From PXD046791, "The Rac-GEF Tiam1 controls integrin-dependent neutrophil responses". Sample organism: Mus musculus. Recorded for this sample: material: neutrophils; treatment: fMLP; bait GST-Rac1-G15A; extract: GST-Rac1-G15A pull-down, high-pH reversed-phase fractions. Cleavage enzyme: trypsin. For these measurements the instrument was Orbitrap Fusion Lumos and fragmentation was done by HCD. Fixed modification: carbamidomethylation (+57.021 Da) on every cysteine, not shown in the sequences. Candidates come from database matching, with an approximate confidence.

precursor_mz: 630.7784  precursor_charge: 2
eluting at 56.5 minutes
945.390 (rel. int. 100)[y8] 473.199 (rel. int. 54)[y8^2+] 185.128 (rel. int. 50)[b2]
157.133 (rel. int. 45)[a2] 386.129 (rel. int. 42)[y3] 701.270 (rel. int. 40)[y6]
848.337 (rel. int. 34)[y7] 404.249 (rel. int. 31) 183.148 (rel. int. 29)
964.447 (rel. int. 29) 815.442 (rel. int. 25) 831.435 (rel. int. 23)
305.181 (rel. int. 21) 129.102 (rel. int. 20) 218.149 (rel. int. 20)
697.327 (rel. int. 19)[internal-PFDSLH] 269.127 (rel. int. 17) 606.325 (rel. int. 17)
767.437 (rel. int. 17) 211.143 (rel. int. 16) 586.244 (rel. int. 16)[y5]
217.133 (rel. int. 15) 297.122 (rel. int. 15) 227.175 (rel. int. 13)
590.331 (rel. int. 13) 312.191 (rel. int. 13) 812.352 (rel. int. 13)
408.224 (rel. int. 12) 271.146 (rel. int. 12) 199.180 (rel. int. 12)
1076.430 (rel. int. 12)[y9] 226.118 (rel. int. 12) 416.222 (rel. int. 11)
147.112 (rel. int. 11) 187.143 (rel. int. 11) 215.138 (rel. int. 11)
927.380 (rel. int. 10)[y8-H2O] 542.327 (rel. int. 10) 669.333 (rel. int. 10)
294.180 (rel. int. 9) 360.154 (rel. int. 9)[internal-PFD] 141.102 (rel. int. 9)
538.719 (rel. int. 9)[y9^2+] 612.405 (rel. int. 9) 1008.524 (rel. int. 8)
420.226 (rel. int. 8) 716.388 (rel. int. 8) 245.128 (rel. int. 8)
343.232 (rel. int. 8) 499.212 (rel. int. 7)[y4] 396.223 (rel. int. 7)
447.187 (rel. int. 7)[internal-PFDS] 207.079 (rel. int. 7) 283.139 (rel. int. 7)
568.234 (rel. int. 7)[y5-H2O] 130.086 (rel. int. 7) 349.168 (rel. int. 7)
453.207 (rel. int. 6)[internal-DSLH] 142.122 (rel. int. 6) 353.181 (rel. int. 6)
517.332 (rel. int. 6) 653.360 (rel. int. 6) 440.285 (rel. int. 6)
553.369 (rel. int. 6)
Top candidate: ALMPFDSLHDD
P(correct): 99%
Error: -5.5 ppm; Matched intensity: 44%; Backbone bonds with an ion: 7 of 10; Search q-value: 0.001; Protein's organism: Mus musculus; Observed mass: 1259.542 Da; Cleavage: one end was not made by the enzyme; Order not shown by the fragments: A1-L2, H9-D11